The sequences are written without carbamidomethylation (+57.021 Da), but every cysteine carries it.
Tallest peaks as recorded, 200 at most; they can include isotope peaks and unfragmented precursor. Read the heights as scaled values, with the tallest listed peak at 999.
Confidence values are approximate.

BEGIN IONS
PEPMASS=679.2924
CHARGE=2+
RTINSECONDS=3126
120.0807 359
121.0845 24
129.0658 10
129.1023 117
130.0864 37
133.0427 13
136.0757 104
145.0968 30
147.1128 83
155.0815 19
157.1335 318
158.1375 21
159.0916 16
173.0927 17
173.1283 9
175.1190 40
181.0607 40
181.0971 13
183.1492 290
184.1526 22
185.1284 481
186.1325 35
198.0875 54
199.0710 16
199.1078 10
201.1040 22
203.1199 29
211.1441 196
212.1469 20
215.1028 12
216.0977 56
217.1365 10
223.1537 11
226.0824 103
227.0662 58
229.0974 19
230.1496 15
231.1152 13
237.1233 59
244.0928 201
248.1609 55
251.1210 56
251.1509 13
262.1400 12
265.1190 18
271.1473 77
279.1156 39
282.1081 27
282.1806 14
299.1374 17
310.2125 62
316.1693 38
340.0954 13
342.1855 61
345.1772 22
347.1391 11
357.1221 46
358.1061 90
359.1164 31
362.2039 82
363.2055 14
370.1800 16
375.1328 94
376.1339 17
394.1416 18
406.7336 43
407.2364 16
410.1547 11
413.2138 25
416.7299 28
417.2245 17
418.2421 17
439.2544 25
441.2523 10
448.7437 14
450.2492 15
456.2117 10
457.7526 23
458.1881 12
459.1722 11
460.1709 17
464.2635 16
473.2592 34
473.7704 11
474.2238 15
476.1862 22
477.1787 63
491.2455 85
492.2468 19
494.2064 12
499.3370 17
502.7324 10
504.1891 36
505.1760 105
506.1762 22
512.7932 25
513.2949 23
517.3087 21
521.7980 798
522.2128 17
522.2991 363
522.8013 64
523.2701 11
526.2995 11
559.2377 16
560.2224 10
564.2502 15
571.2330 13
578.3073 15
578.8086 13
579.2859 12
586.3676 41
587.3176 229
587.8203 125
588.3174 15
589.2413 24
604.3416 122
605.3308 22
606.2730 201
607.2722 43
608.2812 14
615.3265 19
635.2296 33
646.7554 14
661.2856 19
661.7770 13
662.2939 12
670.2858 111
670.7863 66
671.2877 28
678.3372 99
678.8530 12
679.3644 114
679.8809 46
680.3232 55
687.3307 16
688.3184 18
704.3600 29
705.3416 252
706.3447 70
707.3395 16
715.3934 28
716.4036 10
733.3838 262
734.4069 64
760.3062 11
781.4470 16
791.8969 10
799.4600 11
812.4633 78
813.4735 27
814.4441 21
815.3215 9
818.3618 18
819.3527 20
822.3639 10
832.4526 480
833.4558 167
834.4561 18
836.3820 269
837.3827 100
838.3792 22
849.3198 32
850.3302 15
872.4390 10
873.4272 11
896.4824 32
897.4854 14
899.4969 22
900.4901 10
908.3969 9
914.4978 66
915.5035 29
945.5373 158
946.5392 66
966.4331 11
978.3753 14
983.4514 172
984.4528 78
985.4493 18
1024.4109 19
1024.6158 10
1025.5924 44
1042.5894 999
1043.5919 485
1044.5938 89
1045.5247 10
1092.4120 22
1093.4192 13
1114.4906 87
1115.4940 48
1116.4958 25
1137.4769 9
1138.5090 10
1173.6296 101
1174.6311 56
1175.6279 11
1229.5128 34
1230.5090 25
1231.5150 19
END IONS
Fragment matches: 147.1128: y1 +K; 248.1609: y2 +T; 362.2039: y3 +N; 491.2455: y4 +E; 606.2730: y5 +D; 705.3416: y6 +V; 836.3820: y7 +M; 983.4514: y8 +F; 1114.4906: y9 +M; 1229.5128: y10 +D; 244.0928: b2 +QD; 375.1328: b3 +M; 129.1023: y1-H2O; 130.0864: y1-NH3; 230.1496: y2-H2O; 345.1772: y3-NH3; 474.2238: y4-NH3; 589.2413: y5-NH3; 687.3307: y6-H2O; 688.3184: y6-NH3; 819.3527: y7-NH3; 226.0824: b2-H2O; 227.0662: b2-NH3; 357.1221: b3-H2O; 358.1061: b3-NH3; 504.1891: b4-H2O; 505.1760: b4-NH3; 635.2296: b5-H2O; 849.3198: b7-H2O; 978.3753: b8-H2O; 1092.4120: b9-H2O; 216.0977: a2; 347.1391: a3; 670.2858: prec-H2O++; 394.1416: internal-DMF; 410.1547: internal-MFM; 458.1881: internal-VDEN; 460.1709: internal-DENT; 120.0807: immonium F; 121.0845: immonium F isotope; 363.2055: y3 isotope; 376.1339: b3 isotope; 492.2468: y4 isotope; 506.1762: b4-NH3 isotope; 607.2722: y5 isotope; 608.2812: y5 2nd isotope; 670.7863: prec-H2O++ isotope; 671.2877: prec-H2O++ 2nd isotope; 706.3447: y6 isotope; 837.3827: y7 isotope; 838.3792: y7 2nd isotope; 850.3302: b7-H2O isotope; 984.4528: y8 isotope; 985.4493: y8 2nd isotope; 1093.4192: b9-H2O isotope; 1115.4940: y9 isotope; 1116.4958: y9 2nd isotope; 1230.5090: y10 isotope; 1231.5150: y10 2nd isotope
Call: QDMFMVDENTK
Assignment confidence: very high
Mass error: +0.9 ppm
Share of listed intensity explained: 30%
Bond coverage: 10 of 10
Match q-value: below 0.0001
Protein: Thyroxine-binding globulin (LOC127375470, A0A8P4KNY5)
Position in protein: 227-237
Organism: Dicentrarchus labrax
Neutral mass: 1356.570 Da
Order not shown by the fragments: none
Looks chimeric with: TYFSHWSDLSPESPKVR/3 at m/z 679.33, with 175.1190: y1; 265.1190: b2; 499.3370: y4; 586.3676: y5; 812.4633: y7; 899.4969: y8; 1024.4109: b8

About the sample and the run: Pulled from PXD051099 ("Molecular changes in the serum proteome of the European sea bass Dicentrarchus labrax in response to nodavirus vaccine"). The analysed material came from Dicentrarchus labrax. Recorded for this sample: material: blood serum. Digestion was done with trypsin. Which instrument? Orbitrap Exploris 480.